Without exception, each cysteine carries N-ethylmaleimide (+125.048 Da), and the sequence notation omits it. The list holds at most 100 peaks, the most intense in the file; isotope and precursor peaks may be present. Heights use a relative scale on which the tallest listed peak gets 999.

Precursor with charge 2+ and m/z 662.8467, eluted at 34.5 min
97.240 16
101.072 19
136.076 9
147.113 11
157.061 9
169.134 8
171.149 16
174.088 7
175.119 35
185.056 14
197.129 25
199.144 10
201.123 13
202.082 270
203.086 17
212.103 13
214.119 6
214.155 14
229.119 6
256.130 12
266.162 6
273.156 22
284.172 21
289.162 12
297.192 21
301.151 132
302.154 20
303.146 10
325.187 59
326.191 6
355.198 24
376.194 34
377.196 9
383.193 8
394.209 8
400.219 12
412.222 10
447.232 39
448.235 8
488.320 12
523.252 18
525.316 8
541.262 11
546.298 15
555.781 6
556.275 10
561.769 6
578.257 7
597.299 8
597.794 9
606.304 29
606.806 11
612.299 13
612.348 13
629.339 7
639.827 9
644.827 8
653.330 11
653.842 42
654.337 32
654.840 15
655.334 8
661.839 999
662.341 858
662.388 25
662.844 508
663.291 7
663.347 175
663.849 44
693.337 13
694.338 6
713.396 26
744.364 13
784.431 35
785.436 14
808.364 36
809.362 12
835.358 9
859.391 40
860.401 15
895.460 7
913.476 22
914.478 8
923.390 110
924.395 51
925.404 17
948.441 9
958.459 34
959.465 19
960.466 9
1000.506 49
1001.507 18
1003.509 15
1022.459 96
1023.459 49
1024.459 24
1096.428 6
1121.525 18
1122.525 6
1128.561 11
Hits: {"(+26)-LGQSEATSLQHK": "more likely than not"}
Fragment assignments: 101.072 (imm(Q)), 147.113 (y1+), 169.134 (a2+), 197.129 (b2+), 266.162 (y2-H2O+), 284.172 (y2+), 297.192 (a3+), 325.187 (b3+), 326.191 (b3+ 13C), 394.209 (b4-H2O+), 412.222 (b4+), 523.252 (b5-H2O+), 525.316 (y4+), 541.262 (b5+), 555.781 (y10-H2O++), 556.275 (y10-NH3++), 612.299 (b6+), 612.348 (y5+), 653.842 (prec-H2O++), 654.337 (prec-H2O++ 13C), 654.840 (prec-H2O++ 13C2), 662.844 (prec++), 663.347 (prec++ 13C), 663.849 (prec++ 13C2), 713.396 (y6+), 784.431 (y7+), 785.436 (y7+ 13C), 895.460 (b9-H2O+), 1000.506 (y9+), 1001.507 (y9+ 13C), 1128.561 (y10+)

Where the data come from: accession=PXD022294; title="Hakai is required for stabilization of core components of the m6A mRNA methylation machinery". Species: Drosophila melanogaster. Sample details: strain: S2R+; material: cells; silac mix: Hakai knockdown (heavy) vs lacZ control knockdown (light), forward. Cleavage enzyme: trypsin. Precursors were fragmented using HCD; instrument: Q Exactive Plus.